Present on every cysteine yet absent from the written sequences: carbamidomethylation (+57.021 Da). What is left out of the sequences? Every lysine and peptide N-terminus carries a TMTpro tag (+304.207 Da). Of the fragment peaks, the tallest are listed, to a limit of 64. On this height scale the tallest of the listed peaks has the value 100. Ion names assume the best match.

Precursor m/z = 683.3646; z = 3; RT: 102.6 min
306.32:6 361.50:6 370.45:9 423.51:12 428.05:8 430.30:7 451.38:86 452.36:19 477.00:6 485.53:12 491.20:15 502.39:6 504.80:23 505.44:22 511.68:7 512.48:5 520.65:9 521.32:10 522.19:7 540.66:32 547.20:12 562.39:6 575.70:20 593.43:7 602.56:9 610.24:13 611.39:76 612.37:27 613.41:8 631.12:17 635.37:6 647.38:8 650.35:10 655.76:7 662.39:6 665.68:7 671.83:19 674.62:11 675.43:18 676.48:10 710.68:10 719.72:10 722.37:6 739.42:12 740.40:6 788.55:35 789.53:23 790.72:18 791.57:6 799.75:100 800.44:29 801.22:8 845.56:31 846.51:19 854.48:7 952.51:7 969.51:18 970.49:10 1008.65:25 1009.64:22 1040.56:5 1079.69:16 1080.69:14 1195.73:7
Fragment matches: {"y1 +K": 451.38, "y2 +C": 611.39, "y2²⁺": 306.32, "y3 +Q": 739.42, "y3²⁺": 370.45, "y4 +D": 854.48, "y5 +D": 969.51, "y5²⁺": 485.53, "y6 +A": 1040.56, "y6²⁺": 520.65, "y7²⁺ +Y": 602.56, "y8²⁺ +G": 631.12, "b1 +W": 491.20, "b2 +A": 562.39, "b3 +L": 675.43, "b4 +L": 788.55, "b5 +G": 845.56, "b6 +Y": 1008.65, "b6²⁺": 504.80, "b7 +A": 1079.69, "b7²⁺": 540.66, "b10²⁺ +DDQ": 719.72, "b11²⁺ +C": 799.75, "y3-NH3": 722.37, "y5-NH3": 952.51, "a3": 647.38, "y1 isotope": 452.36, "y2 isotope": 612.37, "b3 isotope": 676.48, "y3 isotope": 740.40, "b5 isotope": 846.51, "y5 isotope": 970.49}
Ranked matches: {"WALLGYADDQCK": "99%"}
Calculated monoisotopic mass: 2047.0694 Da
Error: +1.3 ppm
Intensity explained: 66%
Backbone bonds with an ion: 11 of 11
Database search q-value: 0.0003

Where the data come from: This sample is of Rattus norvegicus origin. Study of how the GLP-1 receptor agonist liraglutide changes the proteome and phosphoproteome of the rat neurointermediate lobe of the pituitary. Male and female rats received liraglutide or saline vehicle, either once (4 h) or daily for 14 days. Samples were TMT-labelled, pooled and fractionated. Conditions of this sample: material: neurointermediate lobe of pituitary; strain: Sprague Dawley; fraction: 12. The digesting enzyme was trypsin. The instrument was Orbitrap Fusion Lumos, and the fragmentation method was CID. Expect fragment mass errors of up to 0.5 m/z.